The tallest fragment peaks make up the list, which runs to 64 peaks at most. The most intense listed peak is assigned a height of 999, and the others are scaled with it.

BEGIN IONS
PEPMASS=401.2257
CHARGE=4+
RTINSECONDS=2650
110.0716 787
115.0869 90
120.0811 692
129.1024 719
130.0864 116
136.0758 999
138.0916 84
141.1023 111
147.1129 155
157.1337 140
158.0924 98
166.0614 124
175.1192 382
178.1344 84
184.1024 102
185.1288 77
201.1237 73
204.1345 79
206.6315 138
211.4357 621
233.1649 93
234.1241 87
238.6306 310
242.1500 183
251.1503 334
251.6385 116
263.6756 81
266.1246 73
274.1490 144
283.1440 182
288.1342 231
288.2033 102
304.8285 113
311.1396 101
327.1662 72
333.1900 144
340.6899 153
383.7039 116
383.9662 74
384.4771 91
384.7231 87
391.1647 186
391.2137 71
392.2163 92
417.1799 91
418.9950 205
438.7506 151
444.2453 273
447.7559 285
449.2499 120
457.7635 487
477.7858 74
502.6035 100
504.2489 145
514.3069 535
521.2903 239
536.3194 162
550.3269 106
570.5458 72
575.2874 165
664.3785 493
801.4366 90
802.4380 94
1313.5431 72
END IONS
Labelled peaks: 110.0716 imm(H); 120.0811 imm(F); 514.3069 y8 2+; 664.3785 y5; 457.7635 y7 2+; 175.1192 y1; 391.1647 b3; 575.2874 b5; 536.3194 y4; 504.2489 b4; 449.2499 y7-NH3 2+; 288.2033 y2; 158.0924 y1-NH3; 392.2163 y6-H2O 2+; 801.4366 y6; 327.1662 b3-CH4SO
Putative peptide: M[Oxidation]KDLAILHQTFIR
Probability: 99%
Chemical formula: C72H120N20O19S; Cleavages seen: 9 of 12; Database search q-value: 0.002

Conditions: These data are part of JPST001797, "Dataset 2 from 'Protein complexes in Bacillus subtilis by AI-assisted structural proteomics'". This sample is of Bacillus subtilis subsp. subtilis str. 168 origin. Experimental condition: strain: 168; material: cell debris (insoluble fraction); treatment: in-cell crosslinking with DSSO; fraction: SCX 14. Digestion protease: trypsin. Measured on Q Exactive HF.